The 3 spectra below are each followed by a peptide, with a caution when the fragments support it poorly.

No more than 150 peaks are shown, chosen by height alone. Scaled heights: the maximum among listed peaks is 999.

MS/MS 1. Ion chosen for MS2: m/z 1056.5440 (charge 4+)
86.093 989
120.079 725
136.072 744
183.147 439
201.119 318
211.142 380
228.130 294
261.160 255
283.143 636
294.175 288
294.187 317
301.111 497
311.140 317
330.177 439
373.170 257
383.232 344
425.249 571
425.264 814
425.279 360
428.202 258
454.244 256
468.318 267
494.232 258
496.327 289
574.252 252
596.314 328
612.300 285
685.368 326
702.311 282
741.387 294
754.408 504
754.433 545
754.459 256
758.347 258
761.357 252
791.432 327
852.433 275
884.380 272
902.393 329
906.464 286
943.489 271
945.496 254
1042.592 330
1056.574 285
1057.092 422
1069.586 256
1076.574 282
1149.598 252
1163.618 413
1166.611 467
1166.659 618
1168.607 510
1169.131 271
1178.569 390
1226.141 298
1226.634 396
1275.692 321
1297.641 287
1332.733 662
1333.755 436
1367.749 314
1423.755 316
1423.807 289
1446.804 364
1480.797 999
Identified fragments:
  120.079 imm F
  283.143 a(2)
  311.140 b(2)
  383.232 int(PLTA)
  425.264 y(3)
  425.279 int(LPLT)
  754.408 y(6)
  852.433 y(7)-17
  884.380 b(7)-18
  902.393 b(7)
  1069.586 y(9)
  1149.598 y(10)-17
  1166.611 y(10)
  1168.607 y(21)^2
  1423.755 y(13)
  1480.797 y(14)
Proposed peptides:
#1 YFTDLFDYLPLTALVDGQIFC(+57.02)LHGGLSPSIDTLDHIR (0.60)

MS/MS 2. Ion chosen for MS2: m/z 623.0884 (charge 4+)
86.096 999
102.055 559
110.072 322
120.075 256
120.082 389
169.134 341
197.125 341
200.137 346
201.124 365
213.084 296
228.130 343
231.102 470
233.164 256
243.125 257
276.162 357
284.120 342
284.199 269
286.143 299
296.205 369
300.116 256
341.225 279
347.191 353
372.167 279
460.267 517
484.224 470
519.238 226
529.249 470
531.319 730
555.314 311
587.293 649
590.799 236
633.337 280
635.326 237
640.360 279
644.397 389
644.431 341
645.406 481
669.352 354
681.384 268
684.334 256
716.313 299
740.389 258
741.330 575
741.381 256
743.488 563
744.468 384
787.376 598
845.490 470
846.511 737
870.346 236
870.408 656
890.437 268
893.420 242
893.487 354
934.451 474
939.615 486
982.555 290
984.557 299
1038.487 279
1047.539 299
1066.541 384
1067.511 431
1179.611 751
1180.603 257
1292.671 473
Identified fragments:
  86.096 imm L/I
  102.055 imm E
  347.191 y(3)
  460.267 y(4)
  484.224 b(8)^2
  529.249 b(4)
  531.319 y(5)
  644.397 y(6)
  741.330 b(6)
  1292.671 b(11)
Proposed peptides:
#1 AWRDPDEPVLLEEPVVLALAEK (0.90)

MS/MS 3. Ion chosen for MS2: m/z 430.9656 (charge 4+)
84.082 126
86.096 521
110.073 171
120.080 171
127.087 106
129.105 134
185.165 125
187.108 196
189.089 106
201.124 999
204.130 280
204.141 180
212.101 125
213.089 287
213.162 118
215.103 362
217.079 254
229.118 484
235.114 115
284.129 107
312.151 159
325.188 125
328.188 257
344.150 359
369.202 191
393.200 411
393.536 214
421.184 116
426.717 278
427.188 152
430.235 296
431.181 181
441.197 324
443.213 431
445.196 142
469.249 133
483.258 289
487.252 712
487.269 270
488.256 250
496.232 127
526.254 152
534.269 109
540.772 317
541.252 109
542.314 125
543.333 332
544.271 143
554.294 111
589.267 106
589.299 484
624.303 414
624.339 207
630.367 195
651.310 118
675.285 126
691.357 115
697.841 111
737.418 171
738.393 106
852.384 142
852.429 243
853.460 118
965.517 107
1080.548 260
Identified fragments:
  84.082 imm K-17
  86.096 imm L/I
  110.073 imm H
  187.108 a(2)
  201.124 int(DI-28)
  204.130 y(2)
  213.089 int(PD)
  215.103 b(2)
  229.118 int(DI)
  328.188 b(3)
  369.202 y(7)^2
  393.200 y(11)^3
  393.536 y(11)^3 13C
  421.184 int(HGPE)
  426.717 y(8)^2
  441.197 int(PDID)
  443.213 b(4)
  445.196 int(DIDT)
  469.249 y(5)-18
  483.258 y(9)^2
  487.252 y(5)
  488.256 y(5) 13C
  526.254 b(5)-18
  540.772 y(10)^2
  541.252 y(15)^3
  544.271 b(5)
  589.299 y(11)^2
  624.303 y(6)
  852.429 y(8)
  965.517 y(9)
  1080.548 y(10)
Proposed peptides:
#1 VDIDTPDIDIHGPEGK (0.99)

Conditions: Sampled organism(s): Homo sapiens. Raw data were re-searched with three search engines and a combined score under target-decoy FDR control. Runs are repeated analyses of the same fibroblast line, with no experimental groups. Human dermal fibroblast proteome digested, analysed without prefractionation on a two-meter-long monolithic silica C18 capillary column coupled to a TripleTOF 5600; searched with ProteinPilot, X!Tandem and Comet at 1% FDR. The digest was prepared with trypsin. Source instrument: TripleTOF 5600.